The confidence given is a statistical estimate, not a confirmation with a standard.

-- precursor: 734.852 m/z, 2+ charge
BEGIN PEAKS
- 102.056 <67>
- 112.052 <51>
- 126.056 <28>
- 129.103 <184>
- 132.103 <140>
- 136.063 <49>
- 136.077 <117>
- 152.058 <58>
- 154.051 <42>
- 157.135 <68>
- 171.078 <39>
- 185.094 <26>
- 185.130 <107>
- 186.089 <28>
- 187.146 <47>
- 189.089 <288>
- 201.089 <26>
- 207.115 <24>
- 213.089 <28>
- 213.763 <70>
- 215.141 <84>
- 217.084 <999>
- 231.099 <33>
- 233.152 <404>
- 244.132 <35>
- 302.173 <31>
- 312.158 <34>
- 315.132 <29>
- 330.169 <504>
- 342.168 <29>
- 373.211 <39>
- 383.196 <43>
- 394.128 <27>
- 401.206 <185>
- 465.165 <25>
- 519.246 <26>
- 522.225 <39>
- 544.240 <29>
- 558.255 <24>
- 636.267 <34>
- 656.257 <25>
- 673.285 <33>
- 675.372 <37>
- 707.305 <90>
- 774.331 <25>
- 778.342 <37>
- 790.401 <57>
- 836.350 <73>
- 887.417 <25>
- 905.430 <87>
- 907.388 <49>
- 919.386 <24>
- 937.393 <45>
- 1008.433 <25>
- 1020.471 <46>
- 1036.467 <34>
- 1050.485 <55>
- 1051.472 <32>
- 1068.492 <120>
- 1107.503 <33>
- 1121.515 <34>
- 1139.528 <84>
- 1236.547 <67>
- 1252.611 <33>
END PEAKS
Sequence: SELAYDDKNAETL (prob. 99%)
PTMs: none | Elemental formula: C62H97N15O26 | Backbone bonds with an ion: 10 of 12 | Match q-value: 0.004 | Stretches of unproven order: S1-E2, K8-N9
Identified fragments:
BEGIN PEAKS
- 102.056 <67> immonium E
- 112.052 <51> unassigned
- 126.056 <28> unassigned
- 129.103 <184> unassigned
- 132.103 <140> y1
- 136.063 <49> unassigned
- 136.077 <117> immonium Y
- 152.058 <58> unassigned
- 154.051 <42> unassigned
- 157.135 <68> int. LA-CO
- 171.078 <39> unassigned
- 185.094 <26> unassigned
- 185.130 <107> int. LA
- 186.089 <28> int. NA
- 187.146 <47> unassigned
- 189.089 <288> a2
- 201.089 <26> int. AE
- 207.115 <24> unassigned
- 213.089 <28> int. ET-H2O
- 213.763 <70> unassigned
- 215.141 <84> y2-H2O
- 217.084 <999> b2
- 231.099 <33> int. ET
- 233.152 <404> y2
- 244.132 <35> int. DK
- 302.173 <31> a3
- 312.158 <34> b3-H2O
- 315.132 <29> int. NAE
- 330.169 <504> b3
- 342.168 <29> unassigned
- 373.211 <39> a4
- 383.196 <43> b4-H2O
- 394.128 <27> int. YDD
- 401.206 <185> b4
- 465.165 <25> int. AYDD
- 519.246 <26> unassigned
- 522.225 <39> int. YDDK
- 544.240 <29> unassigned
- 558.255 <24> unassigned
- 636.267 <34> unassigned
- 656.257 <25> unassigned
- 673.285 <33> unassigned
- 675.372 <37> y6
- 707.305 <90> unassigned
- 774.331 <25> unassigned
- 778.342 <37> unassigned
- 790.401 <57> y7
- 836.350 <73> unassigned
- 887.417 <25> y8-H2O
- 905.430 <87> y8
- 907.388 <49> unassigned
- 919.386 <24> unassigned
- 937.393 <45> unassigned
- 1008.433 <25> unassigned
- 1020.471 <46> unassigned
- 1036.467 <34> b9
- 1050.485 <55> y9-H2O
- 1051.472 <32> y9-NH3
- 1068.492 <120> y9
- 1107.503 <33> b10
- 1121.515 <34> y10-H2O
- 1139.528 <84> y10
- 1236.547 <67> b11
- 1252.611 <33> y11
END PEAKS

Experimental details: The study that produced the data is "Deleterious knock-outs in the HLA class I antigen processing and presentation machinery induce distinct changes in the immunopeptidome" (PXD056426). This one is from Homo sapiens. The sample: strain: HAP1; material: cultured cells; extract: HLA class I immunopeptides (W6/32 immunoprecipitation). Data were acquired on peptides that had not been treated with a protease. Mass spectrometer Q Exactive HF, fragmentation HCD.